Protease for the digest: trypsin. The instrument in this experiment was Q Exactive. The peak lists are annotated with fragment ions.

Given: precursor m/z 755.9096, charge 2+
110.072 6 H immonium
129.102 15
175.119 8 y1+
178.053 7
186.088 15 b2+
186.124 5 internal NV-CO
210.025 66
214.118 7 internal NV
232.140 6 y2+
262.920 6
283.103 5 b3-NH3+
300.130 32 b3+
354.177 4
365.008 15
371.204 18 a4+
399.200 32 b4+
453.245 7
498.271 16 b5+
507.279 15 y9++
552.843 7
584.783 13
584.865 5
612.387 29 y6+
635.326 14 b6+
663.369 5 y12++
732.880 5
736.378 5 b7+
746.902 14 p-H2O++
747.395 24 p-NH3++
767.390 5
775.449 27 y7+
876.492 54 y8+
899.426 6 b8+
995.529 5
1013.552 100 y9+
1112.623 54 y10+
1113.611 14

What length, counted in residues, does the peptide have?
The peptide is 14 residues long.

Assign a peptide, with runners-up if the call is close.
GQNVVHTYPLGIGR, probability 0.99

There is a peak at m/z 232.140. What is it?
m/z: 232.140 | Ion: y2+ | Description: the last 2 residues (GR), charge 1+

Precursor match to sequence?
By calculation the m/z is 755.9099, which means an error of -0.4 ppm.

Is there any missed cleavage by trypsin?
Missed sites: 0.